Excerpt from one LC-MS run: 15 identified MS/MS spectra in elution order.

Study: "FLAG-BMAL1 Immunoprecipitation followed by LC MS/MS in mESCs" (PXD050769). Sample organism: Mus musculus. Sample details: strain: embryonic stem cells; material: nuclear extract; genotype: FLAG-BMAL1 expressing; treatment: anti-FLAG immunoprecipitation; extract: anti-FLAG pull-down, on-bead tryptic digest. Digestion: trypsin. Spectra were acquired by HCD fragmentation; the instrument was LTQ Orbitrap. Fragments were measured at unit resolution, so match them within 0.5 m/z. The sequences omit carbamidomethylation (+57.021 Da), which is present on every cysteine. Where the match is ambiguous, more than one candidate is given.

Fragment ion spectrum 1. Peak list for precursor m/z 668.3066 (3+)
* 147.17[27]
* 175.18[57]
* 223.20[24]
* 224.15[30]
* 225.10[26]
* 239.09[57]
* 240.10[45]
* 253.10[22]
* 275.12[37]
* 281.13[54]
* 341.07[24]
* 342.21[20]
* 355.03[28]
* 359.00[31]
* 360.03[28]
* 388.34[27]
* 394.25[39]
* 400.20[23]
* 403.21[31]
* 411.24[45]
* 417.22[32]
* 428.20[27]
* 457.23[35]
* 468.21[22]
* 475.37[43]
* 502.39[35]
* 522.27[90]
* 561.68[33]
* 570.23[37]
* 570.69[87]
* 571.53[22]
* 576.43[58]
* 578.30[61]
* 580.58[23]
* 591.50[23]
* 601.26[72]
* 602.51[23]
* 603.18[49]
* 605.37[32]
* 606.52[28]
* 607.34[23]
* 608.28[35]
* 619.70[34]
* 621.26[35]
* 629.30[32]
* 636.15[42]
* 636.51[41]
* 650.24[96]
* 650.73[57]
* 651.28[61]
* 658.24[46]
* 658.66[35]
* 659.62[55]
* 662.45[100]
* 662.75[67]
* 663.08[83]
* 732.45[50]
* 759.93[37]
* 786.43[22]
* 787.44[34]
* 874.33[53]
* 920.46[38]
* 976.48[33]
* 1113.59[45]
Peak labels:
175.18  y1
400.20  y3-17
417.22  y3
468.21  b4-17 or b12^3
601.26  y5
658.24  y6
662.45  parent-18^3
759.93  y13^2
787.44  y7
874.33  y15^2
Leading candidate: QKIDDRDSEEEGPSNQR, probability 0.99
Precursor mass error: -0.4 ppm; Matched intensity: 18%; Bond coverage: 7 of 16; Species: Mus musculus

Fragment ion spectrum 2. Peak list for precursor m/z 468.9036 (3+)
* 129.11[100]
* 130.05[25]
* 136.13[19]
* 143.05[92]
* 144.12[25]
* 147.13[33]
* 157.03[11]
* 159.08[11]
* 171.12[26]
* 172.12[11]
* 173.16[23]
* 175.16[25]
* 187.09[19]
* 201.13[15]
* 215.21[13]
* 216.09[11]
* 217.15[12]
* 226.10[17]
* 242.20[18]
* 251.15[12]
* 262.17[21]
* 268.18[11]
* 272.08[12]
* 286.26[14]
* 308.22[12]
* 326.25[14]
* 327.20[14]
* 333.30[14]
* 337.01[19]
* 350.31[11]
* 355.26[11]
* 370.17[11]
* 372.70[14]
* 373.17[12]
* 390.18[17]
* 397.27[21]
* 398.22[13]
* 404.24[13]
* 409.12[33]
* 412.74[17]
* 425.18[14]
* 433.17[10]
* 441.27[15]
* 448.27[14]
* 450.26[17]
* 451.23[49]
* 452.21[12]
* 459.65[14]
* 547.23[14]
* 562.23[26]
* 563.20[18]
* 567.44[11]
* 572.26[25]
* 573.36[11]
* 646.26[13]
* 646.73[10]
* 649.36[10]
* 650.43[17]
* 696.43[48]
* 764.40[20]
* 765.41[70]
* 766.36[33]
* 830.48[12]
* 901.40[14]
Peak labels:
129.11  y1-18
147.13  y1
173.16  a2
201.13  b2
262.17  y2
451.23  y8^2
572.26  y5 or b11^2
646.26  y12^2
830.48  y7
901.40  y8
Leading candidate: ISTTTAEEPGRDK, probability 0.90
Precursor mass error: -0.2 ppm; Matched intensity: 23%; Bond coverage: 6 of 12; Species: Mus musculus

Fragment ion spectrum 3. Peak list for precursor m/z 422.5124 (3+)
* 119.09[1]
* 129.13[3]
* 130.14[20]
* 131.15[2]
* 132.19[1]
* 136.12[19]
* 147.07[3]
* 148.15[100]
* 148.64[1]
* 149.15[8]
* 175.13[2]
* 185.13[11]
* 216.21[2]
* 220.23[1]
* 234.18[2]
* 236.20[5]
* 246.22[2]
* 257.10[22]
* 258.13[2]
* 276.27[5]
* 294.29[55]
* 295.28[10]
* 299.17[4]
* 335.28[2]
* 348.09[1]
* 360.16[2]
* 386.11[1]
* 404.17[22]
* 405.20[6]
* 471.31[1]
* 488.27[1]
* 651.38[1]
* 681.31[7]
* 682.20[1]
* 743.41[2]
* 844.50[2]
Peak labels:
136.12  imm(Y)
185.13  b2-18
299.17  b5-18^2
651.38  y5
Leading candidate: DSDCHYLEAR, probability 0.90
Precursor mass error: +0.9 ppm; Matched intensity: 10%; Bond coverage: 1 of 9; Species: Mus musculus

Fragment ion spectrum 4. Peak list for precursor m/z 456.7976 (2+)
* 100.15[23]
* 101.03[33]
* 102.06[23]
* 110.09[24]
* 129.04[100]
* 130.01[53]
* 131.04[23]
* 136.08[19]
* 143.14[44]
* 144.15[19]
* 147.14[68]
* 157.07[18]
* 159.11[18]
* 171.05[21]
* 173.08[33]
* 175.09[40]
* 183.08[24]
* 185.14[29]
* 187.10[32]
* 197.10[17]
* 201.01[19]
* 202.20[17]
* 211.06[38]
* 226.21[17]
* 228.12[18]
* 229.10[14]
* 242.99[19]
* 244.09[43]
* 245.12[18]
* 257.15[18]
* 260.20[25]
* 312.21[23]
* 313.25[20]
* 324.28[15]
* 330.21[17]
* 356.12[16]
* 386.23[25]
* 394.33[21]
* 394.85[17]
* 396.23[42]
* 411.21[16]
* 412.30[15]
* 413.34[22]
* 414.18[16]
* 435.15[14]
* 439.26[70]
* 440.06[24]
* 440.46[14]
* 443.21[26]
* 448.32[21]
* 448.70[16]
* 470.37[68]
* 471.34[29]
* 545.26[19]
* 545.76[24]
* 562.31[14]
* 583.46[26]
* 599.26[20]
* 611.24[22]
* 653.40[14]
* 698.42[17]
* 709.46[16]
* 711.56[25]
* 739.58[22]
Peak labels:
129.04  y1-18
147.14  y1
185.14  b2-17
260.20  y2
312.21  b3-18
330.21  b3
413.34  y7^2
443.21  b4
470.37  y4
471.34  y4 isotope
583.46  y5
653.40  b6
711.56  y6
Leading candidate: SNKIPLLK, probability 0.99
Precursor mass error: +0.3 ppm; Matched intensity: 28%; Bond coverage: 6 of 7

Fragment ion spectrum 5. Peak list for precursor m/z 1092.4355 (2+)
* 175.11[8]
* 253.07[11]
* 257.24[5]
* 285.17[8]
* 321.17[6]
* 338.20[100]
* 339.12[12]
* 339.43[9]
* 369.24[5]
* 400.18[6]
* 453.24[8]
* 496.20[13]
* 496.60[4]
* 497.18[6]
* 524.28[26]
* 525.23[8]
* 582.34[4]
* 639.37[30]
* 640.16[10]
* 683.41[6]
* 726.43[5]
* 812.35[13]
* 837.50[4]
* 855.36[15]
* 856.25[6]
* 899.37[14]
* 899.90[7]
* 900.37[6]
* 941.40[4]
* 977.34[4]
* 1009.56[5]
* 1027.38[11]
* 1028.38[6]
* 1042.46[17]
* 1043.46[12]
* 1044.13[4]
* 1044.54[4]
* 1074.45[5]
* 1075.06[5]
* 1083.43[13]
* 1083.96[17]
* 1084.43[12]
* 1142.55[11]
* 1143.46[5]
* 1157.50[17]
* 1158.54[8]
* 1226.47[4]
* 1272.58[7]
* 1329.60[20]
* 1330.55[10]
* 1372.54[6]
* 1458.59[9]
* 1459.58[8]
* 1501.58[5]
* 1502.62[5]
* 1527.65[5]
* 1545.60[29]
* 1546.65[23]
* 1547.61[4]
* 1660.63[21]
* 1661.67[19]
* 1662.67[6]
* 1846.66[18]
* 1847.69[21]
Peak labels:
175.11  y1
321.17  y2-17
338.20  y2
369.24  b3-18
453.24  y3
496.20  a4
524.28  b4
525.23  b4 isotope
582.34  y4
639.37  b5
683.41  y5
726.43  b6
812.35  y6
837.50  b7-18
855.36  b7
856.25  b7 isotope
899.37  y15^2
941.40  y7
1009.56  b9-18
1027.38  b9
1028.38  b9 isotope
1042.46  y8
1043.46  y8 isotope
1083.43  parent-18^2
1142.55  b10
1143.46  b10 isotope
1157.50  y9
1158.54  y9 isotope
1226.47  b11-17
1272.58  y10
1329.60  y11
1330.55  y11 isotope
1372.54  b12
1458.59  y12
1459.58  y12 isotope
1501.58  b13
1502.62  b13 isotope
1527.65  y13-18
1545.60  y13
1546.65  y13 isotope
1660.63  y14
1661.67  y14 isotope
1846.66  b16
1847.69  b16 isotope
Leading candidate: [-17.0265]-QKFHDSEGDDTEETEDYR, probability 0.99
Precursor mass error: +0.1 ppm; Matched intensity: 80%; Bond coverage: 15 of 17; Species: Mus musculus

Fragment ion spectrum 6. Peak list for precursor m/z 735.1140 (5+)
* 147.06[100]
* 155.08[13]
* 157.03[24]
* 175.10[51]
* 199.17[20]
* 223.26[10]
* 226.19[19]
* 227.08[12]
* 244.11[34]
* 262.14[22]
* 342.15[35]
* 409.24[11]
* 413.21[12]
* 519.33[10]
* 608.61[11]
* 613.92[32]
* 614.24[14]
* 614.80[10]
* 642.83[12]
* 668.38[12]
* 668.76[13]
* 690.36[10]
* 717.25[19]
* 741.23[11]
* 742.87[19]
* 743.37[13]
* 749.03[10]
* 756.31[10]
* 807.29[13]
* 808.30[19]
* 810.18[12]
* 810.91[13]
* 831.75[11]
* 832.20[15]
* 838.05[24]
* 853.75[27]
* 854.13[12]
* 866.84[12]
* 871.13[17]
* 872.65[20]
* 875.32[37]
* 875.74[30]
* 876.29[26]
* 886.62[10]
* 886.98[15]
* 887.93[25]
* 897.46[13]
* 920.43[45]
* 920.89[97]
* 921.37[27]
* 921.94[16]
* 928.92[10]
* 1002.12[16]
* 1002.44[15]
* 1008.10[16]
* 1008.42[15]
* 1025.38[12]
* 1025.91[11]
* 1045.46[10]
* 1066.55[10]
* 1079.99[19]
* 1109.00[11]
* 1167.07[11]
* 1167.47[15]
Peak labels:
147.06  y1 or a2
157.03  b2-18
175.10  b2
244.11  b3-18 or y2-18
262.14  y2 or b3
409.24  y3
613.92  y16^3
642.83  y11^2
741.23  y7
742.87  y13^2
807.29  b9-18 or y14^2
808.30  b9-17
875.32  y22^3
920.89  y16^2
1002.12  y17^2
1008.10  y26^3
1066.55  y18^2
Leading candidate: SSSSSSQSSHSYKAEEYPEEAEEREESTSGFDK, probability 0.90
Precursor mass error: +0.9 ppm; Matched intensity: 41%; Bond coverage: 10 of 32; Species: Mus musculus

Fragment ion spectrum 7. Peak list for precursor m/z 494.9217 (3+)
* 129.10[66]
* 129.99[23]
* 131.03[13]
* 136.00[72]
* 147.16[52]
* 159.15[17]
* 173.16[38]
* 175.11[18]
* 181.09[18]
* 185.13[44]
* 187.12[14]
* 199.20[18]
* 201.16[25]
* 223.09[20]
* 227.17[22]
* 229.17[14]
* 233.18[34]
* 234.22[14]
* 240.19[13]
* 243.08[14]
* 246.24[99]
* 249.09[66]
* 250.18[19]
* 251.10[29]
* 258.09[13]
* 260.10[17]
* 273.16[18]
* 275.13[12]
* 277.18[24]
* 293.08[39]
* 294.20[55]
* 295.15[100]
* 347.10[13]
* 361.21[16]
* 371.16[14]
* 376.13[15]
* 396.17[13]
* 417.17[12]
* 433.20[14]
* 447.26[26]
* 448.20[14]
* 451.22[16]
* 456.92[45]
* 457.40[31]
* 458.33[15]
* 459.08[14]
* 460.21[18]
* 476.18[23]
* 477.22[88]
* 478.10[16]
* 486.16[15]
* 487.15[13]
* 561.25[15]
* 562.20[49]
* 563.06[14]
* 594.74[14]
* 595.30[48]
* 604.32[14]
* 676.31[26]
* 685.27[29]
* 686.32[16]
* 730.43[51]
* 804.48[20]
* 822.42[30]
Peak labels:
129.10  y1-18
136.00  imm(Y)
147.16  y1
246.24  y2
249.09  a2
277.18  b2
361.21  y3
562.20  b9^2
Leading candidate: LYQSMKEELDVK, probability 0.99
Precursor mass error: -0.2 ppm; Matched intensity: 25%; Bond coverage: 4 of 11; Species: Mus musculus

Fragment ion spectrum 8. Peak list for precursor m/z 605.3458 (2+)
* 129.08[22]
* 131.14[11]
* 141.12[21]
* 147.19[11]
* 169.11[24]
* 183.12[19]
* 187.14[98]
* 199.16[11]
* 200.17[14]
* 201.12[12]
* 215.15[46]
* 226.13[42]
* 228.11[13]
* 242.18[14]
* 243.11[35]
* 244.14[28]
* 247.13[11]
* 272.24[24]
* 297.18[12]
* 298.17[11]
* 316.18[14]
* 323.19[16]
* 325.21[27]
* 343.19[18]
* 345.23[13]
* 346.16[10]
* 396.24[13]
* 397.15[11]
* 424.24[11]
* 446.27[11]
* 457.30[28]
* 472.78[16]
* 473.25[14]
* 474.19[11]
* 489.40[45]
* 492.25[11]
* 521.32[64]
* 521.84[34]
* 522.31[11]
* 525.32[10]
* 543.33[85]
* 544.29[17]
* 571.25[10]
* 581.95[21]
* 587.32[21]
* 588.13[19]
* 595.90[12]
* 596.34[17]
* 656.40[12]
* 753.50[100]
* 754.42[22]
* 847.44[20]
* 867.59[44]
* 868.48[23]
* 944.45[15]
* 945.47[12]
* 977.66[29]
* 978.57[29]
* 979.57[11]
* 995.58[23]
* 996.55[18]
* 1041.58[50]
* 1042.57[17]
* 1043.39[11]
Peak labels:
129.08  y1-18
147.19  y1
187.14  a2
215.15  b2
226.13  y2-18
272.24  y5^2
325.21  b3-18
343.19  b3
345.23  y3
446.27  y4
457.30  b4
525.32  y5-18
543.33  y5
544.29  y5 isotope
596.34  parent-18^2
656.40  y6
753.50  y7
754.42  y7 isotope
847.44  b8-18
867.59  y8
868.48  y8 isotope
978.57  y9-17
979.57  y9-17 isotope
995.58  y9
996.55  y9 isotope
Leading candidate: TLQNPLPTTPK, probability 0.99
Precursor mass error: +0.5 ppm; Matched intensity: 51%; Bond coverage: 8 of 10

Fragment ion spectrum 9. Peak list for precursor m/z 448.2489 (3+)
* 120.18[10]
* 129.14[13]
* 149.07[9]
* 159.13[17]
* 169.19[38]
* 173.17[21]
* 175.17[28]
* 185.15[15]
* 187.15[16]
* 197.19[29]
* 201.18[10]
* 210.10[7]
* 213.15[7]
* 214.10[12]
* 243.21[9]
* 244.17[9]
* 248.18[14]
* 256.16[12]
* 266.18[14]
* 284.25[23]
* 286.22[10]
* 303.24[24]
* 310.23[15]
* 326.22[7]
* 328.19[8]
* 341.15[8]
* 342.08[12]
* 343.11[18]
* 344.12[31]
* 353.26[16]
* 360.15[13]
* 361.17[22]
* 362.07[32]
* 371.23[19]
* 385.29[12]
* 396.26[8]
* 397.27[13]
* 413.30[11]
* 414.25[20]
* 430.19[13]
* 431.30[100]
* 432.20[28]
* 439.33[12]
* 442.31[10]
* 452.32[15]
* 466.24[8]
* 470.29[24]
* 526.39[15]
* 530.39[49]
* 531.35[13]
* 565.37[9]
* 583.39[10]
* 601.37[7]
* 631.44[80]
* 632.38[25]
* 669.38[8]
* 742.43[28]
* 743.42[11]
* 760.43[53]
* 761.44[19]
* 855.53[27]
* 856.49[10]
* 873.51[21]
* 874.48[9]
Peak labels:
159.13  a2
169.19  b2-18
175.17  y1
187.15  b2
256.16  b3-18
286.22  y2-17
303.24  y2
353.26  b4-18
371.23  b4
413.30  y3-18
414.25  y3-17
431.30  y3
432.20  y3 isotope
452.32  b5-18
470.29  b5
530.39  y4
531.35  y4 isotope
565.37  b6-18
583.39  b6
631.44  y5
632.38  y5 isotope
760.43  y6
761.44  y6 isotope
873.51  y7
874.48  y7 isotope
Leading candidate: VSSPVLETVQQR, probability 0.99
Precursor mass error: -0.3 ppm; Matched intensity: 55%; Bond coverage: 9 of 11; Species: Mus musculus

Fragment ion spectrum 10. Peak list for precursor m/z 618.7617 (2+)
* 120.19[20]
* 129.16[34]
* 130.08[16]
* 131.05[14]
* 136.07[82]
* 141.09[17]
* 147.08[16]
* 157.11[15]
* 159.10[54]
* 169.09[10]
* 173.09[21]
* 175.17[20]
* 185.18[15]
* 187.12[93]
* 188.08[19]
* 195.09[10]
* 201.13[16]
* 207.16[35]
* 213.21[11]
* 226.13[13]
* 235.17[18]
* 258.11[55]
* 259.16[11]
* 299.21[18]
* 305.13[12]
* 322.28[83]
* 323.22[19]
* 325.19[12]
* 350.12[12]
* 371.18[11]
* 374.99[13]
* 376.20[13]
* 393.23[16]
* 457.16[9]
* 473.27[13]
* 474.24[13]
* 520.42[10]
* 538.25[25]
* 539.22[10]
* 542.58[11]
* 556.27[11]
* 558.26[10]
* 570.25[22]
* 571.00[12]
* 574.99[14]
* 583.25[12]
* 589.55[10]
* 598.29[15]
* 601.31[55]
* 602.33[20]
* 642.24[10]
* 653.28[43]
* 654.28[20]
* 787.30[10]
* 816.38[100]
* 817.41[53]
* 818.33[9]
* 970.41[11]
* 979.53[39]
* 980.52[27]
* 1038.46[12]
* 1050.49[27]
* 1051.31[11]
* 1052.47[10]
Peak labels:
120.19  imm(F)
136.07  imm(Y)
157.11  y1-18
159.10  a2
169.09  b2-18
175.17  y1
187.12  b2
258.11  b3
322.28  y2
393.23  a4
538.25  y4
539.22  y4 isotope
556.27  a5
653.28  y5
654.28  y5 isotope
816.38  y6
817.41  y6 isotope
979.53  y7
980.52  y7 isotope
1050.49  y8
1051.31  y8 isotope
Leading candidate: GEAYYDTDFR, probability 0.99
Precursor mass error: -0.5 ppm; Matched intensity: 55%; Bond coverage: 7 of 9

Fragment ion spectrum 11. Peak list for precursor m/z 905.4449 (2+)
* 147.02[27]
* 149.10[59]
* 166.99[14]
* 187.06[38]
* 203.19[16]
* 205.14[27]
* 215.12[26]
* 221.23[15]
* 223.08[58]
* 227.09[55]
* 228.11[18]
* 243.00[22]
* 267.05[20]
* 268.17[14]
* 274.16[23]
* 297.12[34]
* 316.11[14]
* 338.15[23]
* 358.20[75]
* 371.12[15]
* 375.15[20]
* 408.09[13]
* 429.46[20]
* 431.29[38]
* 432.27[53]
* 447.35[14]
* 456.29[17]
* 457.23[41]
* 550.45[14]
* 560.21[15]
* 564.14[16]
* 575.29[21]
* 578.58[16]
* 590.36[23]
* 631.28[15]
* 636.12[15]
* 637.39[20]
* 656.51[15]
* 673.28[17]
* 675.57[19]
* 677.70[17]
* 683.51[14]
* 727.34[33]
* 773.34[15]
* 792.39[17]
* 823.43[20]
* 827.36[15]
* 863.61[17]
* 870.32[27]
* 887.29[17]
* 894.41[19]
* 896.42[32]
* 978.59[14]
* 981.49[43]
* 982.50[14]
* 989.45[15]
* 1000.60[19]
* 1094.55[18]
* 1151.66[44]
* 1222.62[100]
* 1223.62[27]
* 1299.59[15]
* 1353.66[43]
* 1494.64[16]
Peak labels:
215.12  a2
243.00  b2
338.15  y2
358.20  b3
457.23  b4
560.21  a5
631.28  a6
727.34  y13^2
823.43  y6
894.41  y7
896.42  parent-18^2
981.49  y8
982.50  y8 isotope
1094.55  y9
1151.66  y10
1222.62  y11
1223.62  y11 isotope
1353.66  y12
Leading candidate: IEDVMAGLSANKENYR, probability 0.99
Precursor mass error: +1.4 ppm; Matched intensity: 38%; Bond coverage: 10 of 15; Species: Mus musculus

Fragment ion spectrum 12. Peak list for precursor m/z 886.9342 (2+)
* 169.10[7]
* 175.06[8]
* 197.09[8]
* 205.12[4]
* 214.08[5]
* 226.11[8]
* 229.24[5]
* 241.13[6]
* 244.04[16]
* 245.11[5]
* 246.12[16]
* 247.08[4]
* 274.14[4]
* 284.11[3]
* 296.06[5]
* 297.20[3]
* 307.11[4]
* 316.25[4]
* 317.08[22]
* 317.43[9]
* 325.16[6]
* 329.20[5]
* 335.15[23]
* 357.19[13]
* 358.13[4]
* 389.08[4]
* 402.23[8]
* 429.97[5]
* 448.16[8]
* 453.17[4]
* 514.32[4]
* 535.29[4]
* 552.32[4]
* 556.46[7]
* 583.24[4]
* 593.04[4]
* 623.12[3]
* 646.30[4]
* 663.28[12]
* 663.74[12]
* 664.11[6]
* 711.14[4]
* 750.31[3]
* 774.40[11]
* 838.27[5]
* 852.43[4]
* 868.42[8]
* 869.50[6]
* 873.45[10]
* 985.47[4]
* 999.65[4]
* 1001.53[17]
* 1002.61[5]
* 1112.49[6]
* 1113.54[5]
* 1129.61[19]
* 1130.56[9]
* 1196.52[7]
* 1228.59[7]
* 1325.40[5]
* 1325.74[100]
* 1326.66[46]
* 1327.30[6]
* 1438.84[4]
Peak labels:
175.06  b2 or y1
246.12  y2
307.11  a3
317.08  b3-18
335.15  b3
402.23  y4
448.16  b4
514.32  y5-17
663.74  y12^2
774.40  y7
873.45  y8
1001.53  y9
1002.61  y9 isotope
1112.49  y10-17
1129.61  y10
1130.56  y10 isotope
1228.59  y11
1325.74  y12
1326.66  y12 isotope
1438.84  y13
Leading candidate: SSCLPVQQVENEGVAR, probability 0.99
Precursor mass error: +0.9 ppm; Matched intensity: 58%; Bond coverage: 9 of 15; Species: Mus musculus

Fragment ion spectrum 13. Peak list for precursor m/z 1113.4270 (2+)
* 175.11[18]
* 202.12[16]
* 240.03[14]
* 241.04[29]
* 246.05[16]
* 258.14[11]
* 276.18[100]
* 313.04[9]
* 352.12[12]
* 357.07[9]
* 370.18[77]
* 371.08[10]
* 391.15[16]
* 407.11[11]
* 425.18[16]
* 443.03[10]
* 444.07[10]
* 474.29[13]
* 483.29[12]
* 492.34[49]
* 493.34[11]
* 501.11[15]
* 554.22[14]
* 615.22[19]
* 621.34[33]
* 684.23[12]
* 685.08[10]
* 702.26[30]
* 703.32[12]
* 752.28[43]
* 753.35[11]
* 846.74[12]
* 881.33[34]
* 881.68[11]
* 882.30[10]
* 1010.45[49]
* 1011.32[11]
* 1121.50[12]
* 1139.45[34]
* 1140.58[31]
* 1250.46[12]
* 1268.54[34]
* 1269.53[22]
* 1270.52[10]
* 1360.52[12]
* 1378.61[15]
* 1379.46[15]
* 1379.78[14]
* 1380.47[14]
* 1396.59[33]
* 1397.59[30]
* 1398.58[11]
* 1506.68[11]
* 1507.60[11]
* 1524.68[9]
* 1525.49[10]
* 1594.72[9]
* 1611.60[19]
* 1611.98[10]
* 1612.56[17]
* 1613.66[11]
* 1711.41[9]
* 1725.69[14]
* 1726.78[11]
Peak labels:
175.11  y1
241.04  b2
258.14  y2-18
276.18  y2
352.12  b3-18
370.18  b3
371.08  b3 isotope
391.15  y3
474.29  y4-18
483.29  b4-18
492.34  y4
493.34  y4 isotope
501.11  b4
615.22  b5
621.34  y5
684.23  b6-18
702.26  b6
703.32  b6 isotope
752.28  y6
753.35  y6 isotope
881.33  y7
1010.45  y8
1011.32  y8 isotope
1121.50  y9-18
1139.45  y9
1140.58  y9 isotope
1250.46  y10-18
1268.54  y10
1269.53  y10 isotope
1378.61  y11-18
1396.59  y11
1397.59  y11 isotope
1506.68  y12-18
1507.60  y12-17
1524.68  y12
1525.49  y12 isotope
1594.72  y13-17
1611.60  y13
1725.69  y14
1726.78  y14 isotope
Leading candidate: [-17.0265]-QEEMNSQQEEEEMETDTR, probability 0.99
Precursor mass error: +1.0 ppm; Matched intensity: 76%; Bond coverage: 16 of 17; Species: Mus musculus

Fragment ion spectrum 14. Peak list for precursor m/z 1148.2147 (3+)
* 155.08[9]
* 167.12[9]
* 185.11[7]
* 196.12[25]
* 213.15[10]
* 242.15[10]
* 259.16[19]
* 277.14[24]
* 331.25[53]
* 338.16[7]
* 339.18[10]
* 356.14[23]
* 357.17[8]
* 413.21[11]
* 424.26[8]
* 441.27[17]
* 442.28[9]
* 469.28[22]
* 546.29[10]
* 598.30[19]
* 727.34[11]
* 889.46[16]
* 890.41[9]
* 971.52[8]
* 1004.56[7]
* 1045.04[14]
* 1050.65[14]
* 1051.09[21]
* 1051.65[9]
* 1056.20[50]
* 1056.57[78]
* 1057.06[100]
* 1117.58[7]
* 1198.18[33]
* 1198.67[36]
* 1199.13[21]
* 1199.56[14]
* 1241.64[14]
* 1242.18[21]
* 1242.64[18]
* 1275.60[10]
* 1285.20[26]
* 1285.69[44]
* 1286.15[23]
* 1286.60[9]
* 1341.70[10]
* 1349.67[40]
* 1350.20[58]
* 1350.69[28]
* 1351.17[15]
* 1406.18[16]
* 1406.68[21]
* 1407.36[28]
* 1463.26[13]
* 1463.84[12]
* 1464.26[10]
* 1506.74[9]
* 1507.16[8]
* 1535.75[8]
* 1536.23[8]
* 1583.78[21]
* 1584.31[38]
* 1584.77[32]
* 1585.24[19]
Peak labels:
259.16  b2-18
277.14  b2
331.25  y3
338.16  y6^2
356.14  b3-18
357.17  b3-18 isotope
413.21  b4-18
441.27  y4-18
546.29  y5
727.34  b7-18
889.46  y8
890.41  y8 isotope
1004.56  y9
1056.57  y30^3
1117.58  y10
1198.18  y22^2
1241.64  y23^2
1275.60  y12
1285.20  y24^2
1341.70  b25^2
1349.67  y25^2
1406.68  y26^2
1463.26  y27^2
1506.74  y28^2
1583.78  y30^2
Leading candidate: EM[+15.9949]PGSNIESSPEVEERPAVLSALDQSQSQPSK, probability 0.99
Precursor mass error: +0.5 ppm; Matched intensity: 38%; Bond coverage: 16 of 31; Species: Mus musculus

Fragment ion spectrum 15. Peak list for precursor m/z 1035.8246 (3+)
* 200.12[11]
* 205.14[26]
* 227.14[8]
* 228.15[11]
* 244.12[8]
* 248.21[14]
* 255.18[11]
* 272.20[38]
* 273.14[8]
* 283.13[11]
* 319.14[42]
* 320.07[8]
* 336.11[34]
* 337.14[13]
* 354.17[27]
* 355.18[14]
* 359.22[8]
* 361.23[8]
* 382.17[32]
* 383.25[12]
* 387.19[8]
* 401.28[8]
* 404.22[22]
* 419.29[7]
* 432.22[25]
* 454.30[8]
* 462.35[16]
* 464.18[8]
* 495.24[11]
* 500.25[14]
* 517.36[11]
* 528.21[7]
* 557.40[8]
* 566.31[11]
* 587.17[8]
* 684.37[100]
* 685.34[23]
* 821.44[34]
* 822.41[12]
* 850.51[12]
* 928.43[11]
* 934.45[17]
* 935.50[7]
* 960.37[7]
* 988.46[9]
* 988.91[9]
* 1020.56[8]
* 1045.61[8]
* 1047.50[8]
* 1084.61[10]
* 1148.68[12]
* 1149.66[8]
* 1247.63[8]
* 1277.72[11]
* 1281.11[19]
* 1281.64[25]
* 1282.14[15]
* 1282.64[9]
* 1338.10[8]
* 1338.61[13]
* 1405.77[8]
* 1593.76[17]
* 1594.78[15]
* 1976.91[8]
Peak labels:
205.14  b2
255.18  y2-17
272.20  y2
319.14  b3
401.28  y3
404.22  a4
432.22  b4
517.36  a5
528.21  b5-17
587.17  y5
684.37  y6
685.34  y6 isotope
821.44  y7
822.41  y7 isotope
934.45  y8
935.50  y8 isotope
960.37  y17^2
988.46  y18^2
1047.50  y9
1148.68  y10
1149.66  y10 isotope
1277.72  y11
1281.11  y24^2
1338.10  y25^2
1405.77  y12
1593.76  y14
1594.78  y14 isotope
Leading candidate: GM[+15.9949]NLLGGDENLGPEVGMQETLLHPGEEPR, probability 0.99
Precursor mass error: -0.7 ppm; Matched intensity: 53%; Bond coverage: 17 of 28; Species: Mus musculus